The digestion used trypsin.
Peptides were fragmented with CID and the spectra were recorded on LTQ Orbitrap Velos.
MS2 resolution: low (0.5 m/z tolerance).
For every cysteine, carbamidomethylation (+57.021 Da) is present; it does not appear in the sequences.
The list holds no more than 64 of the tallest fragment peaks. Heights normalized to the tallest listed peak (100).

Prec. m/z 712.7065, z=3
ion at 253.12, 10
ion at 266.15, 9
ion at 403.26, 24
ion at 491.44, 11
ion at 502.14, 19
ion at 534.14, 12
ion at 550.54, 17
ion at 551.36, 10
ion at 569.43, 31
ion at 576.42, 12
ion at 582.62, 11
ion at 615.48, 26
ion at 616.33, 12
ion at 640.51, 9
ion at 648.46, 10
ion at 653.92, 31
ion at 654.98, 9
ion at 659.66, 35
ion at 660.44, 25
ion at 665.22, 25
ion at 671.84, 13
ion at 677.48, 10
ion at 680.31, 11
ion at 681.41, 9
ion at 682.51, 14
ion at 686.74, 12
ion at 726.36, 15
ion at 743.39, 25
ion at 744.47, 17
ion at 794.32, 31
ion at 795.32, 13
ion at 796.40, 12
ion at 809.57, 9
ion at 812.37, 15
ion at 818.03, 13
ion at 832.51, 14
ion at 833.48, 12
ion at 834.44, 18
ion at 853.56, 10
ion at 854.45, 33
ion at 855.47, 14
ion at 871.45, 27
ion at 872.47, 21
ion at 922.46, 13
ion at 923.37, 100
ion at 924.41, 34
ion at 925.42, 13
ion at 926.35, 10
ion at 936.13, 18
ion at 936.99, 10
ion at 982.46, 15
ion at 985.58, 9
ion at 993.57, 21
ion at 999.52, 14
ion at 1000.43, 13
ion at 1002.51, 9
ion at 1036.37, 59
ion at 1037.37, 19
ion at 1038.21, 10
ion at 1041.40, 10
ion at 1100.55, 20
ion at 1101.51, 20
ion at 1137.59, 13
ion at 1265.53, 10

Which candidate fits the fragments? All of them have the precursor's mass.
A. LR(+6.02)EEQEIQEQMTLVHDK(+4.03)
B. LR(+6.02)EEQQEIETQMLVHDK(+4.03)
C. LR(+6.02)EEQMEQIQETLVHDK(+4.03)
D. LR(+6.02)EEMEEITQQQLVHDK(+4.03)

LR(+6.02)EEMEEITQQQLVHDK(+4.03), candidate D.

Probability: 99%
Fragment matches: 266.15: y2, 403.26: y3, 491.44: y12^3 or y8-H2O^2, 502.14: y4, 569.43: b9^2, 665.22: b5, 671.84: y11^2, 726.36: y6-NH3, 743.39: y6, 794.32: b6, 795.32: b6+i, 818.03: b13^2, 854.45: y7-NH3, 855.47: y7-NH3+i, 871.45: y7, 923.37: b7, 924.41: b7+i, 936.13: b15^2, 982.46: y8-NH3, 993.57: b16^2, 999.52: y8, 1036.37: b8, 1037.37: b8+i, 1100.55: y9, 1137.59: b9, 1265.53: b10